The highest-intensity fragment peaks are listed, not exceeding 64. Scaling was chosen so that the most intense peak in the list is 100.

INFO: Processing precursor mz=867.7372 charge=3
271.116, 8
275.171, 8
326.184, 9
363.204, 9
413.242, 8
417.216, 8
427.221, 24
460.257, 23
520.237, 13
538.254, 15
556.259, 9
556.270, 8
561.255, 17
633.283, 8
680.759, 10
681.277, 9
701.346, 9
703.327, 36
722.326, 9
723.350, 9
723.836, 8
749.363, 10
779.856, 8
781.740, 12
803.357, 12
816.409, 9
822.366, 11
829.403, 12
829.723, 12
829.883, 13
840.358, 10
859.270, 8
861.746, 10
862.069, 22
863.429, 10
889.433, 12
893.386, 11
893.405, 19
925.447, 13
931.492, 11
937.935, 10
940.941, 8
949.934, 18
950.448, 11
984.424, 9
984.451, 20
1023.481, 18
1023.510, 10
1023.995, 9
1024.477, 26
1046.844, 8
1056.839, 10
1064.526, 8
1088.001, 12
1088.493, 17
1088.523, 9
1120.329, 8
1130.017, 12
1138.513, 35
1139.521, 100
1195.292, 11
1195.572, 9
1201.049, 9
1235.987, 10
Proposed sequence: DPITEFLEC[+57.0215]LYVHFDFDNAQK
Estimated confidence: 90%
Elemental formula: C119H169N27O37S | Share of listed intensity explained: 38% | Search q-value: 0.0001 | Neutral mass: 2600.190 Da | Residues whose order the peaks leave open: D1-I3, E8-V12, F14-D17, N18-A19, Q20-K21
Annotation:
703.327: b6
1138.513: y18++
427.221: b4
460.257: y4
862.069: p-NH3+++
984.451: y8
893.405: y14++
1023.481: y16++
949.934: y15++
1088.493: y17++ isotope
561.255: y9++
538.254: b5-H2O
1130.017: y18-NH3++
1088.001: y17++
861.746: p-H2O+++
556.259: b5
816.409: b7
275.171: y2
940.941: y15-H2O++

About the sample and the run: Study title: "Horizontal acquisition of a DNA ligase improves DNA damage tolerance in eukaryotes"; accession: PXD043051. The sample is from Adineta vaga. Conditions of this sample: material: whole animal soluble protein extract. The protease here was trypsin. The measurements were made on timsTOF Pro.